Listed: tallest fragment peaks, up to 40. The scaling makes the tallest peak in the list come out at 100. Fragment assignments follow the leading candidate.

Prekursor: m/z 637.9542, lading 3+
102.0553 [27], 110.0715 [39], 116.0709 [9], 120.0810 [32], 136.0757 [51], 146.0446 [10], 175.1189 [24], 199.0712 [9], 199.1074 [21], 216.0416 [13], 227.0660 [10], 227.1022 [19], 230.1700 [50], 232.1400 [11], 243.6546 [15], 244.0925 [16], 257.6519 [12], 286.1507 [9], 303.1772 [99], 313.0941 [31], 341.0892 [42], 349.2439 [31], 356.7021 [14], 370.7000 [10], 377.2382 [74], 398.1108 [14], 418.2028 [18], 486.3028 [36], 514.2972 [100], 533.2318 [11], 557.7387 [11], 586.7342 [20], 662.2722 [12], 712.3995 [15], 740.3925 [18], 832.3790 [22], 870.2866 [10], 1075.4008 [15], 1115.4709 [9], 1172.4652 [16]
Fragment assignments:
- b(2), 514.2972
- y(2), 303.1772
- b(1), 377.2382
- imm. Y, 136.0757
- tag ion, 230.1700
- PY[Phospho] internal, 341.0892
- imm. H, 110.0715
- a(2), 486.3028
- imm. F, 120.0810
- a(1), 349.2439
- PY[Phospho]-CO internal, 313.0941
- imm. E, 102.0553
- y(1), 175.1189
- y(7), 832.3790
- PE-CO internal, 199.1074
- y(9)²⁺, 586.7342
- PE internal, 227.1022
- b(4), 740.3925
- y(3), 418.2028
- DQ internal, 244.0925
- y(9), 1172.4652
- a(4), 712.3995
- y(8), 1075.4008
- PY[Phospho]G internal, 398.1108
- imm. Y(ph), 216.0416
- y(5), 662.2722
- b(2)²⁺, 257.6519
- y(4), 533.2318
- b(4)²⁺, 370.7000
- y(2)-NH3, 286.1507
Best hit: [TMT6plex]-FHPEPY[Phospho]GLEDDQR - 99%
PTMs: a TMT 6/10/11-plex tag on the N-terminus and phosphorylation on Y6; Molecular formula: C79[13C]4H120N20[15N]O29P; Precursor error: +0.2 ppm; Matched intensity: 89%; Bond coverage: 10 of 12; Protein: Catenin delta-1 (CTNND1, O60716); Protein positions: 275-287; Species: Homo sapiens; Observed mass: 1910.841 Da; Residues whose order the peaks leave open: P3-E4, G7-L8

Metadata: Organism of origin: Homo sapiens. Recorded for this sample: material: epithelial cells; health: HER2-positive breast cancer; extract: phosphotyrosine immunoprecipitation and IMAC phosphopeptide enrichment. Digestion was done with trypsin. The measurements used Q Exactive as the mass spectrometer and HCD for fragmentation.